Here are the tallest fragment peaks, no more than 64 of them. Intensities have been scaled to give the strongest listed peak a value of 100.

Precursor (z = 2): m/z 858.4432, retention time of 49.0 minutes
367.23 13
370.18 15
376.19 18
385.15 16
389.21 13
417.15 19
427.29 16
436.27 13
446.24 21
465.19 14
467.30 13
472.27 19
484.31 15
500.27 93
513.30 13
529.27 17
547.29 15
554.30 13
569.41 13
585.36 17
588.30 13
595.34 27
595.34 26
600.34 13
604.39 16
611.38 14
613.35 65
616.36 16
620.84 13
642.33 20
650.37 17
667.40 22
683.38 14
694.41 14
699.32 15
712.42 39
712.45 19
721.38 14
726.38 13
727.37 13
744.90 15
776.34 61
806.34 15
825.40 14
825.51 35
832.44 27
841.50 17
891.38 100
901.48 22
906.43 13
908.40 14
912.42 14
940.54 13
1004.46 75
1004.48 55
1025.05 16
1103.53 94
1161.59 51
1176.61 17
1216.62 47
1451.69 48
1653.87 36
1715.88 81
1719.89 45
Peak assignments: 891.38 [y9] | 1103.53 [y11] | 500.27 [b5] | 1715.88 [precursor] | 1004.46 [y10] | 613.35 [b6] | 776.34 [y8] | 1216.62 [y12] | 712.42 [b7] | 825.51 [b8] | 595.34 [b6-18] | 472.27 [a5] | 529.27 [y5-18] | 585.36 [a6] | 547.29 [y5] | 694.41 [b7-18] | 389.21 [y3] | 940.54 [b9]
Interpretation: TGLDLLVIDGGDGTVRD (prob. 90%)
Elemental formula: C72H122N20O28; Theoretical neutral mass: 1714.8737 Da; Explained intensity: 48%; Cleavages seen: 7 of 16; Protein match: Sphingosine kinase/diacylglycerol kinase-related protein (CCNA_01218, A0A0H3C600); Measured neutral mass: 1714.872 Da; Residues whose order the peaks leave open: T1-L5, G10-D12, G13-T14, V15-D17

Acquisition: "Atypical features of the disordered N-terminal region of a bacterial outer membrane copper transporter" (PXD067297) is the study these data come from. Biological source: Caulobacter vibrioides NA1000. Sample details: strain: NA1000; medium: PYE. For digestion, trypsin was used. Acquired on timsTOF Pro.